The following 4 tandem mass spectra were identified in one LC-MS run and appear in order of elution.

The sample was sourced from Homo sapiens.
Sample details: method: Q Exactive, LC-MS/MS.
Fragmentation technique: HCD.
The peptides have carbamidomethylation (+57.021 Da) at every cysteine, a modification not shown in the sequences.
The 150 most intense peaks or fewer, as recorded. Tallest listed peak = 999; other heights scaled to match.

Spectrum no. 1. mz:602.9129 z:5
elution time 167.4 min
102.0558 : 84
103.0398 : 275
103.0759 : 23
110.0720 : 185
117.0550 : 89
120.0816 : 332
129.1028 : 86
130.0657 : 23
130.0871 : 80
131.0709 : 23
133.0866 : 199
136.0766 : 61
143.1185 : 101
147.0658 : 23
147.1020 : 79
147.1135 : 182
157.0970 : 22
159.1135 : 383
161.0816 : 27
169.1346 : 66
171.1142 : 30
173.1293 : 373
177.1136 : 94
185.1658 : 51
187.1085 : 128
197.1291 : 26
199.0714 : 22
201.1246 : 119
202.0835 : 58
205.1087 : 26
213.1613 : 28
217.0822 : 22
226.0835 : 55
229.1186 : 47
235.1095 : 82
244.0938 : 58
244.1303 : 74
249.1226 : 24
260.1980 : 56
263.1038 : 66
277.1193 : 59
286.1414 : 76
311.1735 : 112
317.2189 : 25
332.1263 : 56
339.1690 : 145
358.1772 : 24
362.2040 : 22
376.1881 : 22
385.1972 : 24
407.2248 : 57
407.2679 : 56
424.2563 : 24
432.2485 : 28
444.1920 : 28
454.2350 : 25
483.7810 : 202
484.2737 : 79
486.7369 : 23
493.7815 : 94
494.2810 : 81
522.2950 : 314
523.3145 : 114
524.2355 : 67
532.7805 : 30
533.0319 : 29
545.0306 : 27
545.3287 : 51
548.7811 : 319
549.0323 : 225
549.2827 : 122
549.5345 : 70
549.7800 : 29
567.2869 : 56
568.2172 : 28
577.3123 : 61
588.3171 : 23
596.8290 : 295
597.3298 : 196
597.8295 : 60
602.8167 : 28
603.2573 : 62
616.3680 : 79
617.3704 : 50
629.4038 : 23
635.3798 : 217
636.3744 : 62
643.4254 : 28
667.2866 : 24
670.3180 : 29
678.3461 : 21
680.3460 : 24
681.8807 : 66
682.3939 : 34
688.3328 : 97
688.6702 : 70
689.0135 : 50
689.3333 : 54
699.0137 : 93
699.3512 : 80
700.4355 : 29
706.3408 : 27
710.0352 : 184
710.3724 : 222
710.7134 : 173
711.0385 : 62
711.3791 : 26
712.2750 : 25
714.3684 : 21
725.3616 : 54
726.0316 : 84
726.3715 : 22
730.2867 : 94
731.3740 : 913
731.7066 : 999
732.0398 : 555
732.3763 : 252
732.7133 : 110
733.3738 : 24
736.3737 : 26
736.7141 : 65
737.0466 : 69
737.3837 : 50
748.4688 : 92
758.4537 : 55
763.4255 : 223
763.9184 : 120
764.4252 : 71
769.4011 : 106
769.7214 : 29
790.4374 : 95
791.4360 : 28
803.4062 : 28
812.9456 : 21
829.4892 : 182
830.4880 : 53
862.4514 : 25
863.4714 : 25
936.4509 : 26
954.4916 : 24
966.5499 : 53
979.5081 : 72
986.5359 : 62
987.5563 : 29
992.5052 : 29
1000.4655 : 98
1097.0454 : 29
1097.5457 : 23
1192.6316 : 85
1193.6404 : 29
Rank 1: SVGLDFSLPGM[Oxidation]EHVYGIPEHADNLRLK
Certainty: 99%
Alternatives: nothing close
Calculated monoisotopic mass: 3009.5018 Da; Error: +8.7 ppm
Assignments: 147.1135 -> y_1 | 260.1980 -> y_2 | 643.4254 -> y_5 | 758.4537 -> y_6 | 829.4892 -> y_7 | 966.5499 -> y_8 | 483.7810 -> y_8++ | 1192.6316 -> y_10 | 596.8290 -> y_10++ | 681.8807 -> y_12++ | 812.9456 -> y_14++ | 699.0137 -> y_18+++ | 731.3740 -> y_19+++ | 187.1085 -> b_2 | 244.1303 -> b_3 | 706.3408 -> b_7 | 129.1028 -> y_1-H2O | 130.0871 -> y_1-NH3 | 588.3171 -> y_10-NH3++ | 454.2350 -> b_5-H2O | 688.3328 -> b_7-H2O | 159.1135 -> a_2 | 678.3461 -> a_7 | 286.1414 -> internal GLD | 376.1881 -> internal LDF | 568.2172 -> internal PGM[Oxidation]EH | 667.2866 -> internal PGM[Oxidation]EHV | 102.0558 -> imm(E) | 110.0720 -> imm(H) | 120.0816 -> imm(F) | 136.0766 -> imm(Y) | 597.3298 -> y_10++ isotope | 597.8295 -> y_10++ 2nd isotope | 689.3333 -> b_7-H2O isotope | 699.3512 -> y_18+++ isotope | 731.7066 -> y_19+++ isotope | 732.0398 -> y_19+++ 2nd isotope | 732.3763 -> y_19+++ 3rd isotope | 830.4880 -> y_7 isotope | 1193.6404 -> y_10 isotope

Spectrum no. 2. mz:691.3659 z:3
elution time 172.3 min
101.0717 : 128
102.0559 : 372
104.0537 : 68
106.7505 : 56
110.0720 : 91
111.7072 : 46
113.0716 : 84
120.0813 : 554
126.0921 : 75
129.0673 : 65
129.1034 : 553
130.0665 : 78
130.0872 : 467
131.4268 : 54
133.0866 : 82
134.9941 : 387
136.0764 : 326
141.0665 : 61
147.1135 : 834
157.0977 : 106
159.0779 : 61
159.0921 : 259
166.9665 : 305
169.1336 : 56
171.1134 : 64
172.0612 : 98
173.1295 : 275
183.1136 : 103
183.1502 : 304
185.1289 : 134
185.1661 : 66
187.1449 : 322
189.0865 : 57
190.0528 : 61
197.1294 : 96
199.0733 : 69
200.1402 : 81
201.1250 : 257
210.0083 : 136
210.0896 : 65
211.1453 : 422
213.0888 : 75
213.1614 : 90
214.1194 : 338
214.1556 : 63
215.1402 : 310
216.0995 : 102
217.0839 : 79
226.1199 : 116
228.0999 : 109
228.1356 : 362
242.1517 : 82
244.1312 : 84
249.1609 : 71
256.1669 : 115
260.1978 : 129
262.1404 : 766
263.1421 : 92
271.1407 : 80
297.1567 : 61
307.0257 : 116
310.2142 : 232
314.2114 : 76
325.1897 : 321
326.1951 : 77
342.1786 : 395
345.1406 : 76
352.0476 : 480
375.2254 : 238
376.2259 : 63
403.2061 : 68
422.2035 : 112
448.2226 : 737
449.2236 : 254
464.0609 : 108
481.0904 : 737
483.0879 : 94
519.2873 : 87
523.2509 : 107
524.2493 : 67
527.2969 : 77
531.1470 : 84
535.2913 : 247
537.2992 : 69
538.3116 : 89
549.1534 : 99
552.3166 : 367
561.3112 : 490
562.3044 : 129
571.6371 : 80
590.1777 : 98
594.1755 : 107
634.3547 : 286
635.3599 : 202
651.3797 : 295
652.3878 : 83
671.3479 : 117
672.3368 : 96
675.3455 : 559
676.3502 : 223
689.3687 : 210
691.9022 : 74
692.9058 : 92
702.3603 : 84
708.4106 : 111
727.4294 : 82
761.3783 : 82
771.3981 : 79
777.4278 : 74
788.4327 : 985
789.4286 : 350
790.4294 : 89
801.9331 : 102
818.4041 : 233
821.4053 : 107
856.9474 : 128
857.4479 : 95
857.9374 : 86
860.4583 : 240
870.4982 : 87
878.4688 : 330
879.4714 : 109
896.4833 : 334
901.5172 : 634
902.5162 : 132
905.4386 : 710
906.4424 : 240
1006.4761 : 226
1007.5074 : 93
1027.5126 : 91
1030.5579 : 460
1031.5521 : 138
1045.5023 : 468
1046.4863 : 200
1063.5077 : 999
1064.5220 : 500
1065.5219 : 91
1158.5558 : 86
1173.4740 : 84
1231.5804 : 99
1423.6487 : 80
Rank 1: AGVNPLVGSTLGTSEQIWDK
Certainty: 99%
Alternatives: nothing close
Calculated monoisotopic mass: 2071.0586 Da; Error: +8.3 ppm
Assignments: 147.1135 -> y_1 | 262.1404 -> y_2 | 448.2226 -> y_3 | 561.3112 -> y_4 | 689.3687 -> y_5 | 818.4041 -> y_6 | 905.4386 -> y_7 | 1006.4761 -> y_8 | 1063.5077 -> y_9 | 129.0673 -> b_2 | 228.1356 -> b_3 | 342.1786 -> b_4 | 552.3166 -> b_6 | 651.3797 -> b_7 | 708.4106 -> b_8 | 896.4833 -> b_10 | 129.1034 -> y_1-H2O | 130.0872 -> y_1-NH3 | 244.1312 -> y_2-H2O | 216.0995 -> y_3-NH3++ | 671.3479 -> y_5-H2O | 672.3368 -> y_5-NH3 | 1045.5023 -> y_9-H2O | 1046.4863 -> y_9-NH3 | 523.2509 -> y_9-H2O++ | 702.3603 -> y_13-H2O++ | 856.9474 -> y_16-H2O++ | 422.2035 -> b_5-NH3 | 535.2913 -> b_6-NH3 | 634.3547 -> b_7-NH3 | 777.4278 -> b_9-H2O | 878.4688 -> b_10-H2O | 101.0717 -> a_2 | 200.1402 -> a_3 | 141.0665 -> internal GT-H2O | 157.0977 -> internal GV | 159.0779 -> internal GT | 171.1134 -> internal LG | 183.1502 -> internal PL-CO | 185.1661 -> internal LV-CO | 187.1449 -> internal TL-CO | 189.0865 -> internal ST | 197.1294 -> internal TL-H2O | 199.0733 -> internal SE-H2O | 211.1453 -> internal PL | 213.1614 -> internal LV | 214.1194 -> internal VN | 214.1556 -> internal QI-CO | 215.1402 -> internal TL | 217.0839 -> internal SE | 242.1517 -> internal QI | 271.1407 -> internal GVN | 310.2142 -> internal PLV | 325.1897 -> internal NPL | 345.1406 -> internal SEQ | 102.0559 -> imm(E) | 159.0921 -> imm(W) | 263.1421 -> y_2 isotope | 326.1951 -> internal NPL isotope | 449.2236 -> y_3 isotope | 635.3599 -> b_7-NH3 isotope | 652.3878 -> b_7 isotope | 857.4479 -> y_16-H2O++ isotope | 879.4714 -> b_10-H2O isotope | 906.4424 -> y_7 isotope

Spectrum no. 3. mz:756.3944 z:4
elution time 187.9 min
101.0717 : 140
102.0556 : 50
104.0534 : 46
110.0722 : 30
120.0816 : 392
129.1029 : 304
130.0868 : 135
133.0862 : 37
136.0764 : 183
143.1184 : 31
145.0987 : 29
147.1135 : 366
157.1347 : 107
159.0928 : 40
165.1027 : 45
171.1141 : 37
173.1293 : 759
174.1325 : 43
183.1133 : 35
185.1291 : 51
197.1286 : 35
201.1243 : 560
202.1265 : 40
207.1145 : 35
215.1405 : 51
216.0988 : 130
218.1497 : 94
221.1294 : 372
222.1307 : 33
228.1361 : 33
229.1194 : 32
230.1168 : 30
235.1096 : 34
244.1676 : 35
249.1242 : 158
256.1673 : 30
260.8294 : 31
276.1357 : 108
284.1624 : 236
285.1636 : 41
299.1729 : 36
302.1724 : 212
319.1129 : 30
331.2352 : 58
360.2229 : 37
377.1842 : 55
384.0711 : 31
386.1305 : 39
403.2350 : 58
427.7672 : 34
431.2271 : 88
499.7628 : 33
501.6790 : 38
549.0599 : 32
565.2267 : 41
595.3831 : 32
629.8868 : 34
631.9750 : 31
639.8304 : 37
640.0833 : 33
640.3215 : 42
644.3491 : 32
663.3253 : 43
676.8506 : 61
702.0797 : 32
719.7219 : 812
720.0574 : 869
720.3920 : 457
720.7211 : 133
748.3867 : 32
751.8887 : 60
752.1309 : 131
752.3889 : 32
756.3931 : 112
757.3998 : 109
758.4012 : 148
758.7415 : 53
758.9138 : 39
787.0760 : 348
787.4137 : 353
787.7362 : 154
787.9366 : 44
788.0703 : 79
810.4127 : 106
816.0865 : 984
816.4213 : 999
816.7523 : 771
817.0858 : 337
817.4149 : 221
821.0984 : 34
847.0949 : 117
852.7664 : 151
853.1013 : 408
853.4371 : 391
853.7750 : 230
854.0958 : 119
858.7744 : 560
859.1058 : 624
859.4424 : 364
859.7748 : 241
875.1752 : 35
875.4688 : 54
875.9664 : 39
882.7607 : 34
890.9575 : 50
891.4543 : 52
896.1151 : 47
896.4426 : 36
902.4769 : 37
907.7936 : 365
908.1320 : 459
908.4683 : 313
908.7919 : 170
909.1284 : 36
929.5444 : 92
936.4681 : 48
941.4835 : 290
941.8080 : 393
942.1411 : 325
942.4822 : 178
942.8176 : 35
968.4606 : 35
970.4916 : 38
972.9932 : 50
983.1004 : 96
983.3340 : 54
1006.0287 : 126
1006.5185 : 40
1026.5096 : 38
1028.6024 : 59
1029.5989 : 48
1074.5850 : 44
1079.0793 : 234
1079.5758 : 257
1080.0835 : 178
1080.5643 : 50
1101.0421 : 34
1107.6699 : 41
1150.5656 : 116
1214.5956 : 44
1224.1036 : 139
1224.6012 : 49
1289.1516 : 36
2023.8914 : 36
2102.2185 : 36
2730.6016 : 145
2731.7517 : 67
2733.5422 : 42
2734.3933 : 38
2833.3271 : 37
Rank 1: SLTFQSSDPEQMRQSLLTAIRSGEAAAK
Certainty: 90%
Alternatives: nothing close
Calculated monoisotopic mass: 3021.5189 Da; Error: +9.8 ppm
Assignments: 147.1135 -> y_1 | 218.1497 -> y_2 | 145.0987 -> y_3++ | 360.2229 -> y_4 | 1074.5850 -> y_11 | 644.3491 -> y_18+++ | 1079.0793 -> y_20++ | 719.7219 -> y_20+++ | 787.0760 -> y_22+++ | 816.0865 -> y_23+++ | 858.7744 -> y_24+++ | 907.7936 -> y_25+++ | 941.4835 -> y_26+++ | 201.1243 -> b_2 | 302.1724 -> b_3 | 129.1029 -> y_1-H2O | 130.0868 -> y_1-NH3 | 183.1133 -> b_2-H2O | 284.1624 -> b_3-H2O | 431.2271 -> b_4-H2O | 173.1293 -> a_2 | 751.8887 -> prec-H2O++++ | 752.1309 -> prec-NH3++++ | 756.3931 -> prec++++ | 157.1347 -> internal AI-CO | 185.1291 -> internal AI | 197.1286 -> internal LT-H2O | 215.1405 -> internal LT | 216.0988 -> internal QS | 221.1294 -> internal TF-CO | 249.1242 -> internal TF | 276.1357 -> internal FQ | 377.1842 -> internal TFQ | 101.0717 -> imm(Q) | 102.0556 -> imm(E) | 104.0534 -> imm(M) | 120.0816 -> imm(F) | 174.1325 -> a_2 isotope | 202.1265 -> b_2 isotope | 222.1307 -> internal TF-CO isotope | 285.1636 -> b_3-H2O isotope | 720.0574 -> y_20+++ isotope | 720.3920 -> y_20+++ 2nd isotope | 720.7211 -> y_20+++ 3rd isotope | 787.4137 -> y_22+++ isotope | 816.4213 -> y_23+++ isotope | 816.7523 -> y_23+++ 2nd isotope | 817.0858 -> y_23+++ 3rd isotope | 859.1058 -> y_24+++ isotope | 859.4424 -> y_24+++ 2nd isotope | 859.7748 -> y_24+++ 3rd isotope | 908.1320 -> y_25+++ isotope | 908.4683 -> y_25+++ 2nd isotope | 1079.5758 -> y_20++ isotope | 1080.0835 -> y_20++ 2nd isotope

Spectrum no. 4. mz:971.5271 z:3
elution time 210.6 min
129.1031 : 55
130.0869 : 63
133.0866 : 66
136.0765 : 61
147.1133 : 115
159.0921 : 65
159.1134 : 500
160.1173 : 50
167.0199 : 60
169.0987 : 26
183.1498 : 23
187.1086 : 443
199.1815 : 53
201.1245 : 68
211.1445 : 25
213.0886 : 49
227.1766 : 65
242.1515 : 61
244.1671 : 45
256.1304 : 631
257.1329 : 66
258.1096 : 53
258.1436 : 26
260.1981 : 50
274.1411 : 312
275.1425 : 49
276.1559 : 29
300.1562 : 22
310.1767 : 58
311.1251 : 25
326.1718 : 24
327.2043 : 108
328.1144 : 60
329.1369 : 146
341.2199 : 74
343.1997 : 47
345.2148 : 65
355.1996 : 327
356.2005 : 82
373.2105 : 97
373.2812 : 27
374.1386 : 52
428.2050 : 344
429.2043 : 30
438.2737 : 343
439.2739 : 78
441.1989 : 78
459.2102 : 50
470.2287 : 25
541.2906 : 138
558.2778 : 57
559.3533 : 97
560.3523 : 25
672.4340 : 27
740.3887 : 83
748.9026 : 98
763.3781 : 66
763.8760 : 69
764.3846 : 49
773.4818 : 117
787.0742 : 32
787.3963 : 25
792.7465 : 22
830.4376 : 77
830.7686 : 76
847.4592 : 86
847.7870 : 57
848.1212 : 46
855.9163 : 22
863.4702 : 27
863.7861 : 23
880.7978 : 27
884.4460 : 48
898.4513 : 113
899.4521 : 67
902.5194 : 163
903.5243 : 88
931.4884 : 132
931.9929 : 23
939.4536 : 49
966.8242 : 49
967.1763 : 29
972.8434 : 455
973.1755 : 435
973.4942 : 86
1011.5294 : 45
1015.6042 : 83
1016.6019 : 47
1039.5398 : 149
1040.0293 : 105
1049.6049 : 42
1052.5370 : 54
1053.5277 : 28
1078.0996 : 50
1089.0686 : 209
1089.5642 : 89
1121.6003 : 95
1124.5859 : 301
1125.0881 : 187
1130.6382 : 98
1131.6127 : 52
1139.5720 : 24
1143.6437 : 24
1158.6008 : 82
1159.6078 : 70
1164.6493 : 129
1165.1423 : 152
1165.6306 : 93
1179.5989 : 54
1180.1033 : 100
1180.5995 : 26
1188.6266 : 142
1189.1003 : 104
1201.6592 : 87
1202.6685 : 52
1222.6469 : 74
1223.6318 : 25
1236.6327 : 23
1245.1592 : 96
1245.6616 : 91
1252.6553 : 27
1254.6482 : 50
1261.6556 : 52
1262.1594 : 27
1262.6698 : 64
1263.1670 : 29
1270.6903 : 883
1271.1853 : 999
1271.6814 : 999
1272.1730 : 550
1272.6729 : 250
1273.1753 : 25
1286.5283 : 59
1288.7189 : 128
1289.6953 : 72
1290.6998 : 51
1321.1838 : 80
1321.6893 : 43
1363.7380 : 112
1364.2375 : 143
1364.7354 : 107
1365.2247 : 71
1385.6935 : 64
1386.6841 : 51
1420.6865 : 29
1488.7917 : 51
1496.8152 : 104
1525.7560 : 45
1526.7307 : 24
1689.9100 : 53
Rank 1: SVSVPDSSGPERILSISADIETIGEILK
Certainty: 99%
Alternatives: nothing close
Calculated monoisotopic mass: 2911.5390 Da; Error: +7.0 ppm
Assignments: 147.1133 -> y_1 | 260.1981 -> y_2 | 373.2812 -> y_3 | 559.3533 -> y_5 | 672.4340 -> y_6 | 773.4818 -> y_7 | 902.5194 -> y_8 | 1015.6042 -> y_9 | 1130.6382 -> y_10 | 1201.6592 -> y_11 | 1288.7189 -> y_12 | 1488.7917 -> y_14 | 1164.6493 -> y_22++ | 1270.6903 -> y_24++ | 1363.7380 -> y_26++ | 187.1086 -> b_2 | 274.1411 -> b_3 | 373.2105 -> b_4 | 129.1031 -> y_1-H2O | 130.0869 -> y_1-NH3 | 169.0987 -> b_2-H2O | 256.1304 -> b_3-H2O | 355.1996 -> b_4-H2O | 847.4592 -> b_17-H2O++ | 1261.6556 -> b_25-H2O++ | 159.1134 -> a_2 | 345.2148 -> a_4 | 199.1815 -> internal IL-CO | 201.1245 -> internal LS | 213.0886 -> internal PD | 227.1766 -> internal IL | 300.1562 -> internal ADI | 459.2102 -> internal DIET | 160.1173 -> a_2 isotope | 257.1329 -> b_3-H2O isotope | 275.1425 -> b_3 isotope | 356.2005 -> b_4-H2O isotope | 560.3523 -> y_5 isotope | 903.5243 -> y_8 isotope | 1016.6019 -> y_9 isotope | 1165.1423 -> y_22++ isotope | 1202.6685 -> y_11 isotope | 1262.1594 -> b_25-H2O++ isotope | 1262.6698 -> b_25-H2O++ 2nd isotope | 1263.1670 -> b_25-H2O++ 3rd isotope | 1271.1853 -> y_24++ isotope | 1271.6814 -> y_24++ 2nd isotope | 1272.1730 -> y_24++ 3rd isotope | 1364.2375 -> y_26++ isotope | 1364.7354 -> y_26++ 2nd isotope